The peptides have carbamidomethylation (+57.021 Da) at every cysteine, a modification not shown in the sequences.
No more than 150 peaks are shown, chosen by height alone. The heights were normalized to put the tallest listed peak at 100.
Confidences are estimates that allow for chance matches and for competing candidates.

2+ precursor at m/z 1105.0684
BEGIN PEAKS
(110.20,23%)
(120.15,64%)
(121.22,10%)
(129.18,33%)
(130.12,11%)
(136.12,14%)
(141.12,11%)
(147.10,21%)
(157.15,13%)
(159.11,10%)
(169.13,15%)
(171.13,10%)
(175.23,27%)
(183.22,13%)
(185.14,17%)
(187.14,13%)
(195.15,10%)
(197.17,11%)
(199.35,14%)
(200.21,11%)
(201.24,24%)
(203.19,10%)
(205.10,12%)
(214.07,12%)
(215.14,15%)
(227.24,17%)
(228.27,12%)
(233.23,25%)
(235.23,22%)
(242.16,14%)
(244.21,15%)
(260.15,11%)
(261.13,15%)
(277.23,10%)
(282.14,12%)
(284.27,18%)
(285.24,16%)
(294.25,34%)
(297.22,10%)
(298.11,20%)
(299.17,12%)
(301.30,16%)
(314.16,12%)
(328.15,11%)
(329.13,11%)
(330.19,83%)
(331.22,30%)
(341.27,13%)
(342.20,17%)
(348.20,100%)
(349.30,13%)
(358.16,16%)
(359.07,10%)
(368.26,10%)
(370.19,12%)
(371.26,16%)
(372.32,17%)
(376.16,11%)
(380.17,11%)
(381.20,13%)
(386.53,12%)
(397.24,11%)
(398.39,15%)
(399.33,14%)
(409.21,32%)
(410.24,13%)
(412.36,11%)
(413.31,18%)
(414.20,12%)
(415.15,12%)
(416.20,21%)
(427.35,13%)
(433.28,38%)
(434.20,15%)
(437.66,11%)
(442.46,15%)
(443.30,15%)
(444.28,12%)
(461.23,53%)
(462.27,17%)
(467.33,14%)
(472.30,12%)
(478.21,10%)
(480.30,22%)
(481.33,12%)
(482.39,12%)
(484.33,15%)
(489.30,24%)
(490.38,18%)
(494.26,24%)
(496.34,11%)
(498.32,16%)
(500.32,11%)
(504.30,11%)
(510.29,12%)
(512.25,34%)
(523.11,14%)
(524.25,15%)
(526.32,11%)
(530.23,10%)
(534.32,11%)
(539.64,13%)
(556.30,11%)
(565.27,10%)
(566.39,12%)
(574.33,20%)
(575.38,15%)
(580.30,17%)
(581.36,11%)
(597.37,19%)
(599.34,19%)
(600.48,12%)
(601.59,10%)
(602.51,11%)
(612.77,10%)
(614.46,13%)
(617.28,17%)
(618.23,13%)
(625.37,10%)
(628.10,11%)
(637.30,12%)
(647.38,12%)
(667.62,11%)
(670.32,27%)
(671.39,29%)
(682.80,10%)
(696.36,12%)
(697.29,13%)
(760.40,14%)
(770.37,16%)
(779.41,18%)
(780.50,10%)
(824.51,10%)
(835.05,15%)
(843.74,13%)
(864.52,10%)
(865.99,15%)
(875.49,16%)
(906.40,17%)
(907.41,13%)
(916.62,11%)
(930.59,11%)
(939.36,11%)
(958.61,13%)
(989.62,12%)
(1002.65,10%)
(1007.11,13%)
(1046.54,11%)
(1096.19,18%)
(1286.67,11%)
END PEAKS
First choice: ISFLIDADGKIEHVFDDFK
Confidence: likely
Close rivals: ISFLIDADGKIEHVFNDFK isolated at M+1, long shot
Different peptides fit this precursor.
Observed mass: 2208.122 Da
Identified fragments for the first candidate:
  147.10 y(1)+ +K
  294.25 y(2)+ +F
  409.21 y(3)+ +D
  524.25 y(4)+ +D
  770.37 y(6)+ +VF
  907.41 y(7)+ +H
  348.20 b(3)+ +ISF
  461.23 b(4)+ +L
  574.33 b(5)+ +I
  760.40 b(7)+ +DA
  875.49 b(8)+ +D
  129.18 y(1)-H2O+
  330.19 b(3)-H2O+
  443.30 b(4)-H2O+
  556.30 b(5)-H2O+
  433.28 a(4)+
  671.39 b(6)-H2O+ or y(5)+
  1096.19 p-H2O++
  120.15 immonium F
  462.27 b(4)+ isotope

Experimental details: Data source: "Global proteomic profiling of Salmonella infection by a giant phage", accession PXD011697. Experimental condition: organism: Salmonella enterica serovar Typhimurium; material: cells; medium: M9CA medium with glucose. The digestion used trypsin. The mass spectrometer was Orbitrap Fusion Lumos. Fragment m/z values are accurate only to about 0.5.